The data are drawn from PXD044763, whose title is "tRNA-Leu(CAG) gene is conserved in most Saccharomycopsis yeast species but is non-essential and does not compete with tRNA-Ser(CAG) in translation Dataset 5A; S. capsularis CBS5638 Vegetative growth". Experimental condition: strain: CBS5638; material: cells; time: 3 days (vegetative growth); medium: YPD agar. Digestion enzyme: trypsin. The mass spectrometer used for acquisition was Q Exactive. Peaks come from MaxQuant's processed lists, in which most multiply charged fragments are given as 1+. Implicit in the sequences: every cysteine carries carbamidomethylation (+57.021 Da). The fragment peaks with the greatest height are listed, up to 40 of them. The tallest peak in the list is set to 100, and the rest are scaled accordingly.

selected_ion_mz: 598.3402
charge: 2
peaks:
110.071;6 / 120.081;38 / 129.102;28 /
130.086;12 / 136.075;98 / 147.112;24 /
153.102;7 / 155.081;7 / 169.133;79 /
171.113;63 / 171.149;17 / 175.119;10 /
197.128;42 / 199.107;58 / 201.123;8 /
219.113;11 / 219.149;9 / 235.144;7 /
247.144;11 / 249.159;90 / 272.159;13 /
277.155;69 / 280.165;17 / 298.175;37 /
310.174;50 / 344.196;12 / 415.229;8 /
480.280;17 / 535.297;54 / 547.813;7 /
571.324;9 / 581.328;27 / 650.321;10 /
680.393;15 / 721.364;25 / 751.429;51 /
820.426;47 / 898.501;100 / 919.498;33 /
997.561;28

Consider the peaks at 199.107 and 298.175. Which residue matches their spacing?
The distance between the peaks is 99.068, which fits the residue mass of valine (V), 99.068.

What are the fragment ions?
y1 +K at 147.112, y2 +Y at 310.174, y4 +GL at 480.280, y5 +T at 581.328, y6 +V at 680.393, y7 +A at 751.429, y8 +F at 898.501, y9 +V at 997.561, y10^2 +P at 547.813, b2 +TP at 199.107, b3 +V at 298.175, y1-H2O at 129.102, y1-NH3 at 130.086, b3-H2O at 280.165, a2 at 171.113, internal PV-CO at 169.133, internal PV at 197.128, internal VT at 201.123, internal FA at 219.113, internal VF-CO at 219.149, internal VF at 247.144, internal LY-CO at 249.159, internal AVT at 272.159, internal LY at 277.155, internal PVF at 344.196, internal PVFA at 415.229, immonium F at 120.081, immonium Y at 136.075

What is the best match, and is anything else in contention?
TPVFAVTGLYK (firm)

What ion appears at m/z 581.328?
The ion y5 gives the peak at m/z 581.328; it corresponds to the last 5 residues (TGLYK), charge 1+.